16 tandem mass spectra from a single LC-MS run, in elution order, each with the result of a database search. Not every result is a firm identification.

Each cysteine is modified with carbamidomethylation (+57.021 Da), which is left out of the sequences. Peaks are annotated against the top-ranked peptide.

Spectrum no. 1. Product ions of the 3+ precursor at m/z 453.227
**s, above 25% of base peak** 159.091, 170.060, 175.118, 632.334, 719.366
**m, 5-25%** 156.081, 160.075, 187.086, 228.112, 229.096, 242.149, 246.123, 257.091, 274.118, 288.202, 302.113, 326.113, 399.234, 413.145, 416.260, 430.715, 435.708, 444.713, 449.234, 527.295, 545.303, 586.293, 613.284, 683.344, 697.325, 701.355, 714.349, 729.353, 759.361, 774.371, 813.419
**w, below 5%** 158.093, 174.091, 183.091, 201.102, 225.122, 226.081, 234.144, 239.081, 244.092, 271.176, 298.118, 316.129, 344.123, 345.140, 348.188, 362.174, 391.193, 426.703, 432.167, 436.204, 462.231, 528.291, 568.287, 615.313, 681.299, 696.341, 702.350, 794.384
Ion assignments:
m/z 234.144: y2
m/z 348.188: y3
m/z 449.234: y4
m/z 225.122: y4^2
m/z 586.293: y5
m/z 714.349: y6
m/z 813.419: y7
m/z 242.149: b2
m/z 568.287: y5-18
m/z 696.341: y6-18
m/z 697.325: y6-17
m/z 613.284: y10-17^2
m/z 159.091: imm W
Sequence: LQDWVQHTNSK via the M+2 peak (0.90)

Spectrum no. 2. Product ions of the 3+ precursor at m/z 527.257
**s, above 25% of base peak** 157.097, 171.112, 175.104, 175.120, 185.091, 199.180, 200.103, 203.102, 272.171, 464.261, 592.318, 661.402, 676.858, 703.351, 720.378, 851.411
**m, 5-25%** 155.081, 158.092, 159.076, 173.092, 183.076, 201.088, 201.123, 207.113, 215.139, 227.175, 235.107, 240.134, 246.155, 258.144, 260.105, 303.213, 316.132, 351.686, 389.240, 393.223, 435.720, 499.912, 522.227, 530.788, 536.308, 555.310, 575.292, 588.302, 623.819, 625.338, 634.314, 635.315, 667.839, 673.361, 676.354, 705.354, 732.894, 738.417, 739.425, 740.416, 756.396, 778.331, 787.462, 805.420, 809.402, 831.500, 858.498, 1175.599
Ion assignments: -
Sequence: not identified

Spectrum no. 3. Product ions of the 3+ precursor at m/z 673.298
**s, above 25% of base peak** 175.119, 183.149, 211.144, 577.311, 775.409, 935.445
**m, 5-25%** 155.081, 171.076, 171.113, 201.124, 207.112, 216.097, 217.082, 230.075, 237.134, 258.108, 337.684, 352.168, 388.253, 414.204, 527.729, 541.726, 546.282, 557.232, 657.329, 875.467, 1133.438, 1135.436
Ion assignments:
m/z 175.119: y1
m/z 577.311: y5
m/z 337.684: y6^2
m/z 775.409: y7
m/z 935.445: y8
m/z 541.726: b9^2
m/z 657.329: y6-17
Sequence: EHHGLQCGYCTPGMITR via the M+1 peak (0.90)

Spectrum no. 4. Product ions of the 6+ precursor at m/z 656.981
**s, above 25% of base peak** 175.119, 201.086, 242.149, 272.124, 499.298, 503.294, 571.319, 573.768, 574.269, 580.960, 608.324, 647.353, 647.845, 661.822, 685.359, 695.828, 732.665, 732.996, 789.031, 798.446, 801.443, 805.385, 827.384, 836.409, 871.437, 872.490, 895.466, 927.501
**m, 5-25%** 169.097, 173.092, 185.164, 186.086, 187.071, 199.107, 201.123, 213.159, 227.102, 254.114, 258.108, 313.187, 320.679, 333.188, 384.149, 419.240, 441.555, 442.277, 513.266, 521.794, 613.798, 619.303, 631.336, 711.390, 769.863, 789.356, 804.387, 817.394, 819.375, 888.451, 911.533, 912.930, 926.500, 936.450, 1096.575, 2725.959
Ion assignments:
m/z 175.119: y1
m/z 333.188: y3
m/z 503.294: y5
m/z 320.679: y6^2
m/z 711.390: y7
m/z 661.822: y13^2
m/z 441.555: y13^3
m/z 580.960: y17^3
m/z 619.303: y18^3
m/z 573.768: b11^2
m/z 695.828: b13^2
m/z 732.665: b21^3
m/z 258.108: int. GEA
m/z 272.124: int. VDG
m/z 419.240: int. PALH
m/z 574.269: b11^2 isotope
m/z 732.996: b21^3 isotope
Sequence: HGESQPARPGEPFPHVDGQGDPALHPEGEAQAHAVGTR via the M+1 peak (0.85)

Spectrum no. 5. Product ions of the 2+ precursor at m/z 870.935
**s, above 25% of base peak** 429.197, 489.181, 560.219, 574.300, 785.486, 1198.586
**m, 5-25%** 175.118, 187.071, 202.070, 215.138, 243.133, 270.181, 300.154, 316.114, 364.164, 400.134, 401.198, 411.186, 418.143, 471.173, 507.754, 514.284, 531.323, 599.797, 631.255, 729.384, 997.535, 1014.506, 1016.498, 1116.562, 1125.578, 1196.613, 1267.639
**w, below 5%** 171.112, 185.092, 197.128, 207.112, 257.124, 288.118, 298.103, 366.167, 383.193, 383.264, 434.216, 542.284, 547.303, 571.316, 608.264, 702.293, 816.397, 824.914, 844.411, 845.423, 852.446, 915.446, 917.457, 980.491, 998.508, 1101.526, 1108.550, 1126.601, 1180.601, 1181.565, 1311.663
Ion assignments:
m/z 364.164: y3
m/z 574.300: y5
m/z 816.397: y7
m/z 1014.506: y9
m/z 507.754: y9^2
m/z 1101.526: y10
m/z 1198.586: y11
m/z 599.797: y11^2
m/z 1311.663: y12
m/z 243.133: b2
m/z 300.154: b3
m/z 429.197: b4
m/z 542.284: b5
m/z 1181.565: y11-17
m/z 411.186: b4-18
m/z 215.138: a2
m/z 514.284: a5
m/z 298.103: int. EGE-18
m/z 316.114: int. EGE
m/z 383.193: int. PSPT
Sequence: LEGEIPSPTNQPLGCK via the M+1 peak (0.99)

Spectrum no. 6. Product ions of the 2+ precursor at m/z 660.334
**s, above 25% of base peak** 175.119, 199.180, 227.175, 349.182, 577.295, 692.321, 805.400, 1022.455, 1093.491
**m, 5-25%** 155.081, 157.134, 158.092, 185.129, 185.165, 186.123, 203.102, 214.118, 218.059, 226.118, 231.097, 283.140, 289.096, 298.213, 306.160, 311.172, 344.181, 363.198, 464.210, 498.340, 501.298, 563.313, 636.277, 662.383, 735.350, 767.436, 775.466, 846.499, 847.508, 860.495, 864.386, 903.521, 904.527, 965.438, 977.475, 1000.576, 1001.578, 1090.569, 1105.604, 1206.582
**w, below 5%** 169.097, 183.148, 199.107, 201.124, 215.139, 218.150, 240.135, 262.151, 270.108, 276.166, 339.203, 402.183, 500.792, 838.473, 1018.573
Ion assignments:
m/z 175.119: y1
m/z 262.151: y2
m/z 349.182: y3
m/z 464.210: y4
m/z 577.295: y5
m/z 692.321: y6
m/z 805.400: y7
m/z 965.438: y8
m/z 1022.455: y9
m/z 1093.491: y10
m/z 1206.582: y11
m/z 227.175: b2
m/z 298.213: b3
m/z 158.092: y1-17
m/z 199.180: a2
m/z 157.134: int. LA-28
m/z 185.129: int. LA
m/z 218.059: int. GC
m/z 289.096: int. AGC
m/z 402.183: int. LAGC
Sequence: ILAGCLDIDSSR (0.99)

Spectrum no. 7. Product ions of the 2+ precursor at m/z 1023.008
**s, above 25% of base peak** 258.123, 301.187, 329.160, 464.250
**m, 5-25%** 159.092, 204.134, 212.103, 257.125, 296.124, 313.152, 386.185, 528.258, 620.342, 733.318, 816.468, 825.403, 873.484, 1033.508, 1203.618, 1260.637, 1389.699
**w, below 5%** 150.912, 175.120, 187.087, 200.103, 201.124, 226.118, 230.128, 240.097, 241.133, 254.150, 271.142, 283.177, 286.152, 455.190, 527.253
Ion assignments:
m/z 204.134: y2
m/z 301.187: y3
m/z 464.250: y4
m/z 620.342: y6
m/z 816.468: y8
m/z 873.484: y9
m/z 1033.508: y10
m/z 1203.618: y12
m/z 1260.637: y13
m/z 258.123: b2
m/z 329.160: b3
m/z 528.258: b5
m/z 283.177: y3-18
m/z 230.128: a2
m/z 200.103: int. AQ
m/z 254.150: int. GPV
m/z 257.125: int. QQ
m/z 271.142: int. AAQ
m/z 159.092: imm W
Sequence: AWAAQQQGGICGPVGVYPGK via the M+1 peak (0.98)

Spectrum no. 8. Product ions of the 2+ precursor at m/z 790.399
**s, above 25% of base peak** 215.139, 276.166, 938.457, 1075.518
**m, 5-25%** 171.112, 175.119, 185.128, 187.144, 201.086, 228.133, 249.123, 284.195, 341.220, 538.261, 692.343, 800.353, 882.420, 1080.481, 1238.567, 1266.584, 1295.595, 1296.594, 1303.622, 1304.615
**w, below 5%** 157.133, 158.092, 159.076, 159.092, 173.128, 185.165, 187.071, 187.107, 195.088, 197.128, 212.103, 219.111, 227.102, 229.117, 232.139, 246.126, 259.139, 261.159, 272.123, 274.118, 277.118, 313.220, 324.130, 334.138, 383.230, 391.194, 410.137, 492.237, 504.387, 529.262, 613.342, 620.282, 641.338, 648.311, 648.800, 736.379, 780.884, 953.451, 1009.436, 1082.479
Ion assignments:
m/z 175.119: y1
m/z 276.166: y2
m/z 391.194: y3
m/z 492.237: y4
m/z 938.457: y8
m/z 1075.518: y9
m/z 538.261: y9^2
m/z 1238.567: y10
m/z 1295.595: y11
m/z 648.311: y11^2
m/z 171.112: b2
m/z 284.195: b3
m/z 341.220: b4
m/z 641.338: b6
m/z 1303.622: b12
m/z 158.092: y1-17
m/z 259.139: y2-17
m/z 529.262: y9-18^2
m/z 313.220: a4
m/z 613.342: a6
m/z 780.884: p-18^2
m/z 159.076: int. GE-28
m/z 187.071: int. GE
m/z 187.144: int. LT-28
m/z 195.088: int. HG
m/z 197.128: int. LT-18
m/z 215.139: int. LT
m/z 249.123: int. EF-28
m/z 261.159: int. FL
m/z 277.118: int. EF
m/z 324.130: int. HGE
m/z 334.138: int. GEF
m/z 1296.594: y11 isotope
m/z 1304.615: b12 isotope
Sequence: GLIGYHGEFLTDTR via the M+1 peak (0.99)

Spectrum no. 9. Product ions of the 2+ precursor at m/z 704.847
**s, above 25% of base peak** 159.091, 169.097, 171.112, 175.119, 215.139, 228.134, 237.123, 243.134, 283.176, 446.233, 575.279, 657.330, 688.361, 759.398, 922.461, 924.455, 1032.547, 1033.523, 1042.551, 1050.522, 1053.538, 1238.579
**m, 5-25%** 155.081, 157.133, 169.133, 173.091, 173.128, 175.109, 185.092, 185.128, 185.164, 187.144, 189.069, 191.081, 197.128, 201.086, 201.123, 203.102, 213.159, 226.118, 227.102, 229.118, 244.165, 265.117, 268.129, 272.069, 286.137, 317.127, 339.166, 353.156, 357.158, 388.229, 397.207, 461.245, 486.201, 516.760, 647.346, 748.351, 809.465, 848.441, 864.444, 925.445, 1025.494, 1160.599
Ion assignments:
m/z 175.119: y1
m/z 446.233: y4
m/z 575.279: y5
m/z 688.361: y6
m/z 759.398: y7
m/z 922.461: y8
m/z 1050.522: y9
m/z 1238.579: y11
m/z 171.112: b2
m/z 228.134: b3
m/z 516.760: y9-18^2
m/z 317.127: int. GMQ
Sequence: GIGMQYALEAAER (0.99)

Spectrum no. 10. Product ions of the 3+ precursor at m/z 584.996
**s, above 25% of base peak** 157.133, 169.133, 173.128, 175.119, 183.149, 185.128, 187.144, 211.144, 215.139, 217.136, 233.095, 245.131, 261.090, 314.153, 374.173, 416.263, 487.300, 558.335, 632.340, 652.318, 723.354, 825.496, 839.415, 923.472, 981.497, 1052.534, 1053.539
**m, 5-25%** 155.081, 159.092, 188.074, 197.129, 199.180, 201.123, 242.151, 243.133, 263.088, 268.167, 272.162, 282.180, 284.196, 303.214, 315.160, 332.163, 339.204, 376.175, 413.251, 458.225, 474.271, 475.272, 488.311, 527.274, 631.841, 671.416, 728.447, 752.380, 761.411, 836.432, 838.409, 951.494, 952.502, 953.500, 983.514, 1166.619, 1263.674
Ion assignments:
m/z 175.119: y1
m/z 416.263: y4
m/z 487.300: y5
m/z 558.335: y6
m/z 671.416: y7
m/z 728.447: y8
m/z 825.496: y9
m/z 413.251: y9^2
m/z 185.128: b2
m/z 284.196: b3
m/z 157.133: a2
Sequence: ALVADSLAADPGIAAGIAR via the M+1 peak (0.99)

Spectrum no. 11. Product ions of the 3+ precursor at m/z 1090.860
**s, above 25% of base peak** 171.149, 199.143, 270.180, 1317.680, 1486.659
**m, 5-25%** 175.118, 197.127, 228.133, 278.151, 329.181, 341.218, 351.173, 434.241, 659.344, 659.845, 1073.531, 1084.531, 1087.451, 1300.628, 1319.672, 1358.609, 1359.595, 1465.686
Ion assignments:
m/z 278.151: y2
m/z 434.241: y4
m/z 1087.451: y9
m/z 1358.609: y12
m/z 1486.659: y14
m/z 351.173: b3
m/z 1084.531: b10
m/z 329.181: int. ASIG
Sequence: VNHLTYIGDASIGAGSNIGAGTITCNYDGVMK via the M+1 peak (0.60)

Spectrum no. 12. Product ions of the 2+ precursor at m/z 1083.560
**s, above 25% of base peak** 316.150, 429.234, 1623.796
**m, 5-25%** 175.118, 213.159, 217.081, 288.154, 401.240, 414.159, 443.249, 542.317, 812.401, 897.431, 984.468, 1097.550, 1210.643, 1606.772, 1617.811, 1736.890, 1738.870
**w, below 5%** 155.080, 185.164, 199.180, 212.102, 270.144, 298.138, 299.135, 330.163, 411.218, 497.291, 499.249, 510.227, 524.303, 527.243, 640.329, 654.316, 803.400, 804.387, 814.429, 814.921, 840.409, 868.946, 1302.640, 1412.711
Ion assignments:
m/z 175.118: y1
m/z 654.316: y5
m/z 840.409: y7
m/z 897.431: y8
m/z 984.468: y9
m/z 1097.550: y10
m/z 1210.643: y11
m/z 1623.796: y15
m/z 812.401: y15^2
m/z 1736.890: y16
m/z 868.946: y16^2
m/z 217.081: b2
m/z 316.150: b3
m/z 429.234: b4
m/z 542.317: b5
m/z 1412.711: b14
m/z 1606.772: y15-17
m/z 803.400: y15-18^2
m/z 298.138: b3-18
m/z 411.218: b4-18
m/z 524.303: b5-18
m/z 288.154: a3
m/z 401.240: a4
m/z 185.164: int. VI-28
m/z 212.102: int. PN
m/z 213.159: int. VI
m/z 299.135: int. PNS
m/z 414.159: int. PNSD
m/z 527.243: int. PNSDL
m/z 640.329: int. PNSDLI
Sequence: TDVIIPNSDLISGSVTNYTR via the M+1 peak (0.99)

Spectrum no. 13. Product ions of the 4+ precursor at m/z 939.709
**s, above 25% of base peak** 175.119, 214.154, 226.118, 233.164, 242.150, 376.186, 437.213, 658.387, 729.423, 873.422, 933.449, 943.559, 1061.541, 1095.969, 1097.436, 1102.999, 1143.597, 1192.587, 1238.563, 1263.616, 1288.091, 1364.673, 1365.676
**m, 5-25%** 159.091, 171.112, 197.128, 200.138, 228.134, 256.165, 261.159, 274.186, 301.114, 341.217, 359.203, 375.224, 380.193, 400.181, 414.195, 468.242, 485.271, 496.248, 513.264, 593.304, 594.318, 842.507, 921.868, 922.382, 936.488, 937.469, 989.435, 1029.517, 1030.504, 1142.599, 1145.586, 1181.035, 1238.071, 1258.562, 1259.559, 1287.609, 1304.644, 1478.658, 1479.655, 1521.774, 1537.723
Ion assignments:
m/z 175.119: y1
m/z 658.387: y6
m/z 729.423: y7
m/z 842.507: y8
m/z 943.559: y9
m/z 1258.562: b23^2
m/z 159.091: imm W
Sequence: EPVPPGCPWSSGENNHVQIDLSDPQATIAGAEIIR via the M+1 peak (0.55)

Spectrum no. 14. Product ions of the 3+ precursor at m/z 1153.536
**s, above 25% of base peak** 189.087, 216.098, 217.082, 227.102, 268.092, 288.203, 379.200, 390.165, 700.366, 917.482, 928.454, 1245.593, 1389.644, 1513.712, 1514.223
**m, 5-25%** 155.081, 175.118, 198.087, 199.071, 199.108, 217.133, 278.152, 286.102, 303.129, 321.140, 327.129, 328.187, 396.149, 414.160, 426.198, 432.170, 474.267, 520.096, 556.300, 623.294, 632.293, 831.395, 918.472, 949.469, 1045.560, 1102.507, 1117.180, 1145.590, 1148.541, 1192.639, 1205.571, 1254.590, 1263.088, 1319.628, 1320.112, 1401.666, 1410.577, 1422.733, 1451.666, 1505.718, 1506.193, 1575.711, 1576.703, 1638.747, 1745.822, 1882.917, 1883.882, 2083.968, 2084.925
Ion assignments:
m/z 175.118: y1
m/z 288.203: y2
m/z 474.267: y4
m/z 700.366: y6
m/z 831.395: y7
m/z 928.454: y8
m/z 1148.541: y10
m/z 1245.593: y11
m/z 623.294: y11^2
m/z 1389.644: y13
m/z 1575.711: y14
m/z 1745.822: y16
m/z 1882.917: y17
m/z 1263.088: y23^2
m/z 1319.628: y24^2
m/z 1514.223: y27^2
m/z 217.082: b2
m/z 432.170: b4
m/z 1576.703: b14
m/z 1883.882: b17
m/z 1254.590: y23-17^2
m/z 1505.718: y27-17^2
m/z 199.071: b2-18
m/z 286.102: b3-18
m/z 414.160: b4-18
m/z 189.087: a2
m/z 155.081: int. PG
m/z 198.087: int. SQ-18
m/z 199.108: int. PE-28
m/z 216.098: int. SQ
m/z 227.102: int. PE
m/z 390.165: int. PEY
m/z 632.293: int. PEYLE
Sequence: DTSQPEYLEAQ[Deamidated]IAEHGLWGSPGYPMPEADIR (0.85); else DTSQPEYLEAQIAEHGLWGSPGYPMPEADIR via the M+1 peak (0.05)
Deamidation and a 13C precursor both add about 1 Da.

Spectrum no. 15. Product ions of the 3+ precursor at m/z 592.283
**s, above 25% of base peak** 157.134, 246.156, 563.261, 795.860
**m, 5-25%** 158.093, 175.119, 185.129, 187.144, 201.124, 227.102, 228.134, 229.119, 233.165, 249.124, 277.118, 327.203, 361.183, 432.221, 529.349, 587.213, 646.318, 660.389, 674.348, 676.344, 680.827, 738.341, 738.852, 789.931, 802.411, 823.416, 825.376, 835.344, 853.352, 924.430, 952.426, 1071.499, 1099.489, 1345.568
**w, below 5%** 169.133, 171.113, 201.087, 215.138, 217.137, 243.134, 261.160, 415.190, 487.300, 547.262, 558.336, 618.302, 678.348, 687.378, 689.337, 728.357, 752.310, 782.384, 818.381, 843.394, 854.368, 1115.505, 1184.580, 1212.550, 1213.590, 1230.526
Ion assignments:
m/z 175.119: y1
m/z 246.156: y2
m/z 361.183: y3
m/z 432.221: y4
m/z 563.261: y5
m/z 676.344: y6
m/z 823.416: y7
m/z 680.827: y12^2
m/z 738.341: y13^2
m/z 795.860: y14^2
m/z 185.129: b2
m/z 752.310: b7
m/z 853.352: b8
m/z 952.426: b9
m/z 1099.489: b10
m/z 158.093: y1-17
m/z 843.394: y15-18^2
m/z 835.344: b8-18
m/z 157.134: a2
m/z 924.430: a9
m/z 1071.499: a10
m/z 201.124: int. TV
m/z 229.119: int. LD
m/z 233.165: int. FL-28
m/z 261.160: int. FL
Sequence: ALDDSVETVFLMADAR + a sodium ion in place of a proton (+21.982 Da) (site open) (0.90)

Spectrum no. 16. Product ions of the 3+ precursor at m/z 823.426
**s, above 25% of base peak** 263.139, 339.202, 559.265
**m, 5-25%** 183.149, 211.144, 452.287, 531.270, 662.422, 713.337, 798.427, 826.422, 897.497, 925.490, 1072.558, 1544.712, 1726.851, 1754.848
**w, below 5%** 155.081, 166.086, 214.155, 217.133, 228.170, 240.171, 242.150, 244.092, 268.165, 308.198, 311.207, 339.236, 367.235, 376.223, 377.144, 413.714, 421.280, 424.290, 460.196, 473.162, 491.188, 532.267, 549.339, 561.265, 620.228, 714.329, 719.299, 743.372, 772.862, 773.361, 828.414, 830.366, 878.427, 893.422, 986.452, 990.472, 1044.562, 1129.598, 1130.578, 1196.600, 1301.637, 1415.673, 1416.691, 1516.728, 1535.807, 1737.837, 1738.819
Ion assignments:
m/z 166.086: y1
m/z 263.139: y2
m/z 376.223: y3
m/z 460.196: b4
m/z 559.265: b5
m/z 713.337: b7
m/z 826.422: b8
m/z 413.714: b8^2
m/z 925.490: b9
m/z 1072.558: b10
m/z 1301.637: b13
m/z 1415.673: b14
m/z 1544.712: b15
m/z 772.862: b15^2
m/z 1754.848: b17
m/z 1737.837: b17-17
m/z 531.270: a5
m/z 798.427: a8
m/z 897.497: a9
m/z 1044.562: a10
m/z 1516.728: a15
m/z 1726.851: a17
m/z 155.081: int. PG
m/z 183.149: int. PL-28
m/z 211.144: int. PL
m/z 214.155: int. IQ-28
m/z 242.150: int. IQ
m/z 244.092: int. NE
m/z 268.165: int. PGI
m/z 308.198: int. PLP
m/z 339.202: int. PIQ
m/z 367.235: int. VPGI
m/z 377.144: int. FGGD
m/z 421.280: int. PLPI
m/z 452.287: int. LPIQ
m/z 549.339: int. PLPIQ
m/z 662.422: int. PLPIQI
m/z 773.361: b15^2 isotope
Sequence: RDGMVPGIVFGGDNEPLPIQIPF (0.99)

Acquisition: The study covers Alteromonas macleodii and Ruegeria pomeroyi DSS-3. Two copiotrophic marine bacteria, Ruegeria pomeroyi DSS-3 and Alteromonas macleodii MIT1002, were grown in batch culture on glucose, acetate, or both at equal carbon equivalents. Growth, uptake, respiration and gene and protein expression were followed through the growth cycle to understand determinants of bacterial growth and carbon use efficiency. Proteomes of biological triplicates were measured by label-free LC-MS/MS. Conditions of this sample: strain: DSS-3; material: cells; medium: acetate. Digest: trypsin. The mass spectrometer used for acquisition was Orbitrap Fusion.